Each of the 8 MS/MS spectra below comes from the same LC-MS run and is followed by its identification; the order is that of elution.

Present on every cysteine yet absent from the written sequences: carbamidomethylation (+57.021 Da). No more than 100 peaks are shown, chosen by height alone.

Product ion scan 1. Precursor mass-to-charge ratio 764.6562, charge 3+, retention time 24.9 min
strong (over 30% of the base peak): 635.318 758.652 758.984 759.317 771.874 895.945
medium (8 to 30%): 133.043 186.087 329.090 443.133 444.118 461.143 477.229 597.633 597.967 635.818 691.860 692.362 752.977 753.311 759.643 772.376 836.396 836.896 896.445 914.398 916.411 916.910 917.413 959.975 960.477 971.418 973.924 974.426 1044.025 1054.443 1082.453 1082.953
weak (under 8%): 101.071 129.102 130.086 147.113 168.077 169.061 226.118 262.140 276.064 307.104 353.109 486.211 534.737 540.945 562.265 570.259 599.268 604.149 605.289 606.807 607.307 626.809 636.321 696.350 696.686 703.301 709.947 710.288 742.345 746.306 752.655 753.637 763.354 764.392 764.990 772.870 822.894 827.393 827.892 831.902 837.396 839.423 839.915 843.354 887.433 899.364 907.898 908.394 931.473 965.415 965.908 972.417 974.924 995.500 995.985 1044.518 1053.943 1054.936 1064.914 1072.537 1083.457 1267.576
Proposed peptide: QGCDCECLGGGRISHQSQDK
ID confidence: 99%
Chemical formula: C87H142N32O35S3; Theoretical neutral mass: 2290.9477 Da; Error: -0.4 ppm; Share of listed intensity explained: 67%; From protein: 14 kDa phosphohistidine phosphatase (PHPT1, Q9NRX4); Residues: 67-86; Measured neutral mass: 2290.947 Da
Annotation: a1 101.071; y1-H2O 129.102; y1-NH3 130.086; imm C(cam) 133.043; y1 147.113; b2-H2O 168.077; b2-NH3 169.061; b2 186.087; y2 262.140; int(CD) 276.064; b3-NH3 329.090; b4-H2O 443.133; b4-NH3 444.118; b4 461.143; y4 477.229; b5-NH3 604.149; y5 605.289; y11^2 606.807; y11^2 iso1 607.307; y12-NH3^2 626.809; y12^2 635.318; y12^2 iso1 635.818; y12^2 iso2 636.321; y13^2 691.860; y13^2 iso1 692.362; y6 742.345; precursor-H2O^3 758.652; precursor-H2O^3 iso1 758.984; precursor-H2O^3 iso2 759.317; y14^2 771.874; y14^2 iso1 772.376; y15-H2O^2 827.393; y15-H2O^2 iso1 827.892; y15^2 836.396; y15^2 iso1 836.896; y15^2 iso2 837.396; b16-H2O^2 899.364; y16-NH3^2 907.898; y16-NH3^2 iso1 908.394; y16^2 916.411; y16^2 iso1 916.910; y16^2 iso2 917.413; y17-NH3^2 965.415; y17-NH3^2 iso1 965.908; y17^2 973.924; y17^2 iso1 974.426; y17^2 iso2 974.924; y18^2 1053.943; y18^2 iso1 1054.443; y18^2 iso2 1054.936; b19-NH3^2 1064.914; y19^2 1082.453; y19^2 iso1 1082.953; y19^2 iso2 1083.457

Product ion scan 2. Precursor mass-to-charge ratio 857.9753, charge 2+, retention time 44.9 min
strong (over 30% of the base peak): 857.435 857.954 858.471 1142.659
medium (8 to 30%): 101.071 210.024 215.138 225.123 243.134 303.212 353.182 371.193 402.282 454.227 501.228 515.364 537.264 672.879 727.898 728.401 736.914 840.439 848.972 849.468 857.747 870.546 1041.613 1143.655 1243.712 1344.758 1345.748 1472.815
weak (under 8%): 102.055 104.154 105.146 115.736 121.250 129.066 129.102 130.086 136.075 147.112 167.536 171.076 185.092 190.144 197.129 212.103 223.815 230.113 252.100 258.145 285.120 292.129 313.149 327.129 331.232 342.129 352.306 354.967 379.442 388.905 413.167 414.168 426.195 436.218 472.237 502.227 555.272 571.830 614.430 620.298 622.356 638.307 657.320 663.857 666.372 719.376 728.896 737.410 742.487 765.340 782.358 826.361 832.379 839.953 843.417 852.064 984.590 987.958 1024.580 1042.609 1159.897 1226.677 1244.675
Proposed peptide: EIQTTTGNQQVLVRK
ID confidence: 99%
Chemical formula: C72H127N23O25; Theoretical neutral mass: 1713.9373 Da; Error: -0.8 ppm; Share of listed intensity explained: 50%; From protein: Retinol dehydrogenase 11 (RDH11, Q8TC12); Residues: 84-98; Measured neutral mass: 1713.936 Da
Annotation: imm Q 101.071; a1 102.055; y1-H2O 129.102; y1-NH3 130.086; y1 147.112; int(QT-H2O) 212.103; a2 215.138; b2-H2O 225.123; int(QT) 230.113; b2 243.134; y2 303.212; b3-H2O 353.182; b3 371.193; y3 402.282; b4-H2O 454.227; b4 472.237; y4 515.364; b5-H2O 555.272; y10^2 571.830; y5 614.430; y11^2 622.356; y12^2 672.879; y13-H2O^2 727.898; y13-NH3^2 728.401; y13-NH3^2 iso1 728.896; y13^2 736.914; y13^2 iso1 737.410; y6 742.487; precursor-H2O^2 848.972; precursor-H2O^2 iso1 849.468; y7 870.546; y8 984.590; y9-NH3 1024.580; y9 1041.613; y9 iso1 1042.609; y10 1142.659; y10 iso1 1143.655; y11-NH3 1226.677; y11 1243.712; y12 1344.758; y13 1472.815

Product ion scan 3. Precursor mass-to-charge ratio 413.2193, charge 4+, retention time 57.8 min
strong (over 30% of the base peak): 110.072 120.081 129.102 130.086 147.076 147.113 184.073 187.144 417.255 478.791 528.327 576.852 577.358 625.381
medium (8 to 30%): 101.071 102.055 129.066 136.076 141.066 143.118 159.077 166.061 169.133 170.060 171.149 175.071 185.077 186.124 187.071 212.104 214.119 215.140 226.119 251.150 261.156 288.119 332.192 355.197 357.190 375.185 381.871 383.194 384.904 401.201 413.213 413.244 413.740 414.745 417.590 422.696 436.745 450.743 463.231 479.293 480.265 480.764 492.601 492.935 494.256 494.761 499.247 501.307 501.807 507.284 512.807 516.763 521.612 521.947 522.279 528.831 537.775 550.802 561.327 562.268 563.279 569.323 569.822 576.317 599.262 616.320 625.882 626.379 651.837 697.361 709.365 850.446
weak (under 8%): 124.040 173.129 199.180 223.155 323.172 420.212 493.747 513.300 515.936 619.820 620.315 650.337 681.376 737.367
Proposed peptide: SSNLERHLHLMANK
ID confidence: 99%
Chemical formula: C69H116N24O21S; Theoretical neutral mass: 1648.8468 Da; Error: +0.8 ppm; Share of listed intensity explained: 29%; From protein: Threonine synthase-like 1 (THNSL1, Q8IYQ7); Residues: 569-582; Measured neutral mass: 1648.848 Da
Annotation: imm E 102.055; imm H 110.072; y1-H2O 129.102; y1-NH3 130.086; a2 147.076; y1 147.113; b2 175.071; y2 261.156; y3 332.192; y6^2 357.190; y4 463.231; y12^3 492.601; y12^3 iso1 492.935; y13^3 521.612; y13^3 iso1 521.947; y13^3 iso2 522.279; b9^2 537.775; y5 576.317; y10-NH3^2 616.320; y11^2 681.376

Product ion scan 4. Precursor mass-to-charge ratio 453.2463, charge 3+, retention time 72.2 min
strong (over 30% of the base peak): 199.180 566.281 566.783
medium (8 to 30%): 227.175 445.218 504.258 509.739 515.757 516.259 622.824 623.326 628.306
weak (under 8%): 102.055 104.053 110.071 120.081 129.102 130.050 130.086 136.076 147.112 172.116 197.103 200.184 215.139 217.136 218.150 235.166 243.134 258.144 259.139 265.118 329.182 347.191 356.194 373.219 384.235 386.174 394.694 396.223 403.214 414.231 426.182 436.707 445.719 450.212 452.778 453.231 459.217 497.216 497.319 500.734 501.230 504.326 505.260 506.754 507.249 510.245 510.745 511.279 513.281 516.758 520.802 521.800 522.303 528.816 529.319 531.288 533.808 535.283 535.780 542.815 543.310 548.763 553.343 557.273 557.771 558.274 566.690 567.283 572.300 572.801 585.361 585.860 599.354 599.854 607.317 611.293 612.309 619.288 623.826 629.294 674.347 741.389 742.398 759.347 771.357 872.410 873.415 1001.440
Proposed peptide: LIIENRDMPRT
ID confidence: 99%
Chemical formula: C57H100N18O18S; Theoretical neutral mass: 1356.7184 Da; Error: -1.0 ppm; Share of listed intensity explained: 72%; From protein: LYR motif-containing protein 4 (LYRM4, Q9HD34); Residues: 81-91; Measured neutral mass: 1356.717 Da
Annotation: y1-H2O 102.055; imm M 104.053; a2 199.180; a2 iso1 200.184; int(IE-CO) 215.139; b2 227.175; int(IE) 243.134; y2-NH3 259.139; y3-NH3 356.194; y3 373.219; int(NRD) 386.174; y7-NH3^2 436.707; y7^2 445.218; y7^2 iso1 445.719; y8-H2O^2 500.734; y4 504.258; y4 iso1 505.260; y8^2 509.739; y8^2 iso1 510.245; y8^2 iso2 510.745; int(IENR) 513.281; y9-H2O^2 557.273; y9-NH3^2 557.771; y9-NH3^2 iso1 558.274; y9^2 566.281; y9^2 iso1 566.783; y9^2 iso2 567.283; y5 619.288; y10^2 622.824; y10^2 iso1 623.326; y10^2 iso2 623.826; y7-NH3 872.410; y7-NH3 iso1 873.415; y8-NH3 1001.440

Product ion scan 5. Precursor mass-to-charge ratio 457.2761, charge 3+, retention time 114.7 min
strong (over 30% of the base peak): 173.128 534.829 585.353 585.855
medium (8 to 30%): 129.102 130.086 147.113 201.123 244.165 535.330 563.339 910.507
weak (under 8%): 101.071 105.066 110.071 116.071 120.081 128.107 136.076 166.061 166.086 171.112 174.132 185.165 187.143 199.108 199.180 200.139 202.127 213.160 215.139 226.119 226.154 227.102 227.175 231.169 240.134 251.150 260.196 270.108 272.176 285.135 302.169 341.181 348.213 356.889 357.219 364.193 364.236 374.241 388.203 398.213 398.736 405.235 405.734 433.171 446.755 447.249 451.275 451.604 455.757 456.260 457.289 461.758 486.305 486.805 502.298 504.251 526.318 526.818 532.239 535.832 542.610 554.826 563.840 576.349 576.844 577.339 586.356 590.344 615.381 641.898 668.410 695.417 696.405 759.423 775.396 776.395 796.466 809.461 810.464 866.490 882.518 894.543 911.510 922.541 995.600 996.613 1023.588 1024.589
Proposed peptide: SITPSRILQNIK
ID confidence: 99%
Chemical formula: C60H108N18O18; Theoretical neutral mass: 1368.8089 Da; Error: -1.8 ppm; Share of listed intensity explained: 65%; From protein: Aldo-keto reductase family 1 member A1 (AKR1A1, P14550); Residues: 264-275; Measured neutral mass: 1368.806 Da
Annotation: imm Q 101.071; y1-H2O 129.102; y1-NH3 130.086; y1 147.113; int(TP-CO) 171.112; a2 173.128; a2 iso1 174.132; int(IT-CO) 187.143; int(TP) 199.108; int(IL-CO) 199.180; b2 201.123; b2 iso1 202.127; int(IT) 215.139; int(IL) 227.175; y2 260.196; b3 302.169; y9^3 356.889; y3 374.241; precursor-H2O^3 451.275; y8^2 486.305; y8^2 iso1 486.805; y4 502.298; y9-NH3^2 526.318; y9-NH3^2 iso1 526.818; y9^2 534.829; y9^2 iso1 535.330; y9^2 iso2 535.832; y10-H2O^2 576.349; y10-NH3^2 576.844; y10^2 585.353; y10^2 iso1 585.855; y10^2 iso2 586.356; y5 615.381; y11^2 641.898; int(PSRILQ) 695.417

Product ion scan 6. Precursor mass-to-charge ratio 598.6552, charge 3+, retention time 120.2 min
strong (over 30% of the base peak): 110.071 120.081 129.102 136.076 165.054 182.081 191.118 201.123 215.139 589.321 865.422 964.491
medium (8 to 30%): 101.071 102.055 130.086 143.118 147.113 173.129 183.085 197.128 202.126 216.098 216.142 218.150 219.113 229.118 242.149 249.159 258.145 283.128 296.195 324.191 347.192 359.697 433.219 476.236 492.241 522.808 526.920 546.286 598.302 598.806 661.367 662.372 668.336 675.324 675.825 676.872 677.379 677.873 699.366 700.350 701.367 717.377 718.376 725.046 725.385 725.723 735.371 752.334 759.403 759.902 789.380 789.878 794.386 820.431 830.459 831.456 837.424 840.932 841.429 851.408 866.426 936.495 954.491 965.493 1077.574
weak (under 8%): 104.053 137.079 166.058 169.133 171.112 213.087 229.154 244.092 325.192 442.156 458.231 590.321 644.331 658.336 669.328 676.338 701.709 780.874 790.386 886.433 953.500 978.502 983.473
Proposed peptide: IYERTMAVLQIEAEK
ID confidence: 99%
Chemical formula: C79H132N20O25S; Theoretical neutral mass: 1792.9393 Da; Error: +2.5 ppm; Share of listed intensity explained: 38%; From protein: NADH dehydrogenase [ubiquinone] 1 beta subcomplex subunit 5, mitochondrial (NDUFB5, O43674); Residues: 132-146; Measured neutral mass: 1792.944 Da
Annotation: imm Q 101.071; imm E 102.055; imm M 104.053; y1-H2O 129.102; y1-NH3 130.086; imm Y 136.076; imm Y iso1 137.079; y1 147.113; a2 249.159; y2-H2O 258.145; y3 347.192; b7^2 433.219; y4 476.236; y5 589.321; y5 iso1 590.321; y6-H2O 699.366; y6-NH3 700.350; y6 717.377; y6 iso1 718.376; y13^2 759.403; y13^2 iso1 759.902; b6 794.386; y7 830.459; y7 iso1 831.456; a7 837.424; y14^2 840.932; y14^2 iso1 841.429; b7 865.422; b7 iso1 866.426; a8 936.495; b8 964.491; b8 iso1 965.493; b9 1077.574

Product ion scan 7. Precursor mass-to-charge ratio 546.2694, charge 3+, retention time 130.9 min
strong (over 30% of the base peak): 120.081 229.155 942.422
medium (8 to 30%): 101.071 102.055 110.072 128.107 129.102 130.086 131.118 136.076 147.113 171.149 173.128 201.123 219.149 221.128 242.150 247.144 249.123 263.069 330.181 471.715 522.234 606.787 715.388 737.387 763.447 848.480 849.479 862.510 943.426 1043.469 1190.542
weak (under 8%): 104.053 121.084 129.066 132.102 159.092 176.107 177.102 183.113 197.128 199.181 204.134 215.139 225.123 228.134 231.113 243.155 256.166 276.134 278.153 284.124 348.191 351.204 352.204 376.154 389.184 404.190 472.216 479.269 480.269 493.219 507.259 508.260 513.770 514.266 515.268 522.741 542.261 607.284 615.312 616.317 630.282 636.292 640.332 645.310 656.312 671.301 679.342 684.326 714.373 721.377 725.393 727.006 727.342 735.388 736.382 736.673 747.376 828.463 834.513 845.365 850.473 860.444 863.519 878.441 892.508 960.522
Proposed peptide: VTFVFTPSQHWCK
ID confidence: 99%
Chemical formula: C77H109N19O19S; Theoretical neutral mass: 1635.7868 Da; Error: -0.3 ppm; Share of listed intensity explained: 41%; From protein: N-acyl-phosphatidylethanolamine-hydrolyzing phospholipase D (NAPEPLD, Q6IQ20); Residues: 244-256; Measured neutral mass: 1635.786 Da
Annotation: imm Q 101.071; imm H 110.072; imm F 120.081; imm F iso1 121.084; y1-H2O 129.102; y1-NH3 130.086; y1 147.113; imm W 159.092; a2 173.128; b2-H2O 183.113; b2 201.123; b3-H2O 330.181; b3 348.191; y7^2 471.715; y7^2 iso1 472.216; y3 493.219; y8^2 522.234; y8^2 iso1 522.741; y4 630.282; y10-H2O^2 636.292; y10^2 645.310; y6 845.365; y7 942.422; y8 1043.469; y9 1190.542
Probable second peptide in the scan: M[Oxidation]DLVTYFGK [z=2] - y2 204.134; b2 263.069; y3 351.204; b3 376.154; y4 514.266; y5 615.312; b8 943.426

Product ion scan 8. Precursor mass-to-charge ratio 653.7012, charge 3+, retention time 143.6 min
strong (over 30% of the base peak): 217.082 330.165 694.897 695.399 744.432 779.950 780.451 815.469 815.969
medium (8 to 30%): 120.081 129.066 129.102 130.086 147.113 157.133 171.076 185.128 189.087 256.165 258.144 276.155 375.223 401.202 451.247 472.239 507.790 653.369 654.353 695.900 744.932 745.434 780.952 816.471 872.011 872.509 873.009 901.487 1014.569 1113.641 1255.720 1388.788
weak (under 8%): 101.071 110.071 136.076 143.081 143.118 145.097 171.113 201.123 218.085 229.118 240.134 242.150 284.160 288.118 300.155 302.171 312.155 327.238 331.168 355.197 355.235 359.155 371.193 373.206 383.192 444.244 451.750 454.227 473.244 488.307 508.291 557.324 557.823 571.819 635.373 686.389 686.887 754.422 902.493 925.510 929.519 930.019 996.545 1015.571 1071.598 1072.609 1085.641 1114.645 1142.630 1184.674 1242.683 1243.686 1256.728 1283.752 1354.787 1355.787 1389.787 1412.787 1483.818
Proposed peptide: TDLAAVPASRGITAFIVEK
ID confidence: 99%
Chemical formula: C88H147N23O27; Theoretical neutral mass: 1958.0837 Da; Error: -1.0 ppm; Share of listed intensity explained: 80%; From protein: Isovaleryl-CoA dehydrogenase, mitochondrial (IVD, P26440); Residues: 214-232; Measured neutral mass: 1958.082 Da
Annotation: imm F 120.081; y1-H2O 129.102; y1-NH3 130.086; int(AA) 143.081; int(AV-CO) 143.118; y1 147.113; int(LA-CO) 157.133; int(AV) 171.113; int(LA) 185.128; a2 189.087; int(DL-CO) 201.123; b2 217.082; b2 iso1 218.085; int(DL) 229.118; int(AAV) 242.150; int(LAA) 256.165; y2-H2O 258.144; y2 276.155; int(DLA) 300.155; a3 302.171; b3-H2O 312.155; b3 330.165; b3 iso1 331.168; int(VPAS) 355.197; int(LAAV) 355.235; int(DLAA) 371.193; a4 373.206; y3 375.223; b4-H2O 383.192; b4 401.202; a5 444.244; b5-H2O 454.227; b5 472.239; b5 iso1 473.244; y4 488.307; y5 635.373; y13-NH3^2 686.389; y13-NH3^2 iso1 686.887; y13^2 694.897; y13^2 iso1 695.399; y13^2 iso2 695.900; y14^2 744.432; y14^2 iso1 744.932; y14^2 iso2 745.434; y15^2 779.950; y15^2 iso1 780.451; y15^2 iso2 780.952; y16^2 815.469; y16^2 iso1 815.969; y16^2 iso2 816.471; y17^2 872.011; y17^2 iso1 872.509; y17^2 iso2 873.009; y18^2 929.519; y18^2 iso1 930.019; y13 1388.788; y13 iso1 1389.787

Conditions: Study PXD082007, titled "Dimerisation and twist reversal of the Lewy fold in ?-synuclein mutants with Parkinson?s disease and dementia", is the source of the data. Organism(s): Homo sapiens. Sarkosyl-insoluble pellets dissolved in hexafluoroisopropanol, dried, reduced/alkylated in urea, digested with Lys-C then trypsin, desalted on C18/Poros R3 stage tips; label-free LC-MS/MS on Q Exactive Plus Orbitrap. Conditions of this sample: material: brain; extract: sarkosyl-insoluble fraction; method: label-free LC-MS/MS, Q Exactive Plus. The enzyme used for digestion was trypsin. Fragmentation | HCD.